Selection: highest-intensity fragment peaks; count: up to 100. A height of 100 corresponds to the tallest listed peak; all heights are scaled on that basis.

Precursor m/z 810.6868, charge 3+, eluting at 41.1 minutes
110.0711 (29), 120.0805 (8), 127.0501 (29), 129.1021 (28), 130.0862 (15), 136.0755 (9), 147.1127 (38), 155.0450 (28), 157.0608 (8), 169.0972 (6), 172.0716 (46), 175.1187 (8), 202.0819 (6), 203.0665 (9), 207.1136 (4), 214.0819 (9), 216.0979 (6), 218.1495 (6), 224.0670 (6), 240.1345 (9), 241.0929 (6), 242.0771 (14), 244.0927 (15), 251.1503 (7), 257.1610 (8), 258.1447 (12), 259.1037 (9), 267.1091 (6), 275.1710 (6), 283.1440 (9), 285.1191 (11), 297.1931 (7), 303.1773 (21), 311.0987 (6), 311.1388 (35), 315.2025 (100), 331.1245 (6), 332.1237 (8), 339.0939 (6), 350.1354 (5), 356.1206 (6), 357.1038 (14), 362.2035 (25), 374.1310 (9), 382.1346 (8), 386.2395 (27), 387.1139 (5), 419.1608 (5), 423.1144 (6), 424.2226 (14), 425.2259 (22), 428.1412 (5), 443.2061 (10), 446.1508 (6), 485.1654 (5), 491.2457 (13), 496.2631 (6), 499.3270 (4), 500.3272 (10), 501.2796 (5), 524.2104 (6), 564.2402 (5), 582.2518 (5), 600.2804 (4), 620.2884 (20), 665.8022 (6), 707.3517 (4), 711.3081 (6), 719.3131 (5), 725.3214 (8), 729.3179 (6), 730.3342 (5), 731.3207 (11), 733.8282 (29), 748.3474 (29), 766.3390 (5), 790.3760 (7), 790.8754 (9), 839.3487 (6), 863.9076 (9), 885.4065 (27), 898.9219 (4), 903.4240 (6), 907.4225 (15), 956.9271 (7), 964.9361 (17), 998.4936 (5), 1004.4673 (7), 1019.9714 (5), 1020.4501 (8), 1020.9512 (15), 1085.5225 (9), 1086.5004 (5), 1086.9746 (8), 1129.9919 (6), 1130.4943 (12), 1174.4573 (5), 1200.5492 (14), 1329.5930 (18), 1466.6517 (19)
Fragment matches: 147.11: y1 +K, 275.17: y2 +Q, 362.20: y3 +S, 491.25: y4 +E, 620.29: y5 +E, 748.35: y6 +Q, 885.41: y7 +H, 443.21: y7++, 998.49: y8 +L, 1085.52: y9 +S, 1200.55: y10 +N(+0.98), 1329.59: y11 +E, 1466.65: y12 +H, 733.83: y12++, 790.38: y13++ +L, 863.91: y14++ +F, 907.42: y15++ +S, 964.94: y16++ +D, 1129.99: y19++ +SDQ, 172.07: b2 +GN, 259.10: b3 +S, 374.13: b4 +D, 129.10: y1-H2O, 130.09: y1-NH3, 257.16: y2-H2O, 258.14: y2-NH3, 730.33: y6-H2O, 731.32: y6-NH3, 725.32: y12-NH3++, 1020.45: y17-NH3++, 155.05: b2-NH3, 241.09: b3-H2O, 242.08: b3-NH3, 356.12: b4-H2O, 357.10: b4-NH3, 485.17: b5-NH3, 202.08: internal-NS, 203.07: internal-SD, 216.10: internal-SQ, 244.09: internal-DQ, 251.15: internal-LH, 267.11: internal-HE, 331.12: internal-SDQ, 332.12: internal-DSF-H2O, 350.14: internal-DSF, 382.13: internal-HEN(+0.98), 446.15: internal-SDQD, 524.21: internal-HQEE, 110.07: imm(H), 120.08: imm(F), 790.88: y13++ 13C, 1020.95: y17-NH3++ 13C, 1130.49: y19++ 13C
Match: GNSDQDSFLHEN(+0.98)SLHQEESQK
Estimated confidence: 99%
Monoisotopic mass: 2429.0367 Da
Protein match: Oxidation resistance protein 1 (OXR1, Q8N573)
Organism: Homo sapiens
Observed mass: 2429.039 Da

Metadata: Species: Homo sapiens. Sample details: clinical group: histologically normal; time: adult; material: frontal cortex; extract: basic reversed-phase peptide fractionation; method: basic reversed-phase fractionation, LTQ Orbitrap Elite; fraction: 14. Digestion: trypsin. Fragmentation technique: HCD.